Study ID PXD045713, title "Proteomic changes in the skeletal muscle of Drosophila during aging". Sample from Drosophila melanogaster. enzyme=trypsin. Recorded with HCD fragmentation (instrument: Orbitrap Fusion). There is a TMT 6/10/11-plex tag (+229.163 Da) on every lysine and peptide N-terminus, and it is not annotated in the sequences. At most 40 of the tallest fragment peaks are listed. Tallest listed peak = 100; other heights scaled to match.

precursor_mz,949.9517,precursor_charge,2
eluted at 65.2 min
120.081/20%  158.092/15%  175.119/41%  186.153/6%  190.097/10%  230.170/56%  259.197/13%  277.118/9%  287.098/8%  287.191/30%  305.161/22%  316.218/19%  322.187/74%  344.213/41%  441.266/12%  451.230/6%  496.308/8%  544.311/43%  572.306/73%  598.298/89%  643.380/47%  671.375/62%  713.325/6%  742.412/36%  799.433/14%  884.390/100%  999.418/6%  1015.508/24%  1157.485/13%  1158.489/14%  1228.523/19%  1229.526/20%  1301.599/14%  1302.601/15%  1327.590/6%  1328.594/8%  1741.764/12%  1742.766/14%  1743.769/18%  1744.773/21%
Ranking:
  GGPMVAGTDGNDFEFR: 0.99
Modifications: only the fixed ones
Chemical formula: C79[13C]4H124N21[15N]O27S
Monoisotopic mass: 1897.8832 Da
Mass error: +3.0 ppm
Explained intensity: 92%
Protein match: Protein jagunal (jagn, Q7K1V5)
Location: 5-20
Neutral mass: 1897.889 Da
Interpreted peaks:
120.081/20%[immonium F]  158.092/15%[y1-17]  175.119/41%[y1]  186.153/6%[?]  190.097/10%[?]  230.170/56%[tag ion]  259.197/13%[a1]  277.118/9%[internal-FE]  287.098/8%[internal-DGN]  287.191/30%[b1]  305.161/22%[y2-17]  316.218/19%[a2]  322.187/74%[y2]  344.213/41%[b2]  441.266/12%[b3]  451.230/6%[y3]  496.308/8%[?]  544.311/43%[a4]  572.306/73%[b4]  598.298/89%[y4]  643.380/47%[a5]  671.375/62%[b5]  713.325/6%[y5]  742.412/36%[b6]  799.433/14%[b7]  884.390/100%[y7]  999.418/6%[y8]  1015.508/24%[b9]  1157.485/13%[y10]  1158.489/14%[y10+i]  1228.523/19%[y11]  1229.526/20%[y11+i]  1301.599/14%[b12]  1302.601/15%[b12+i]  1327.590/6%[y12]  1328.594/8%[y12+i]  1741.764/12%[?]  1742.766/14%[?]  1743.769/18%[?]  1744.773/21%[?]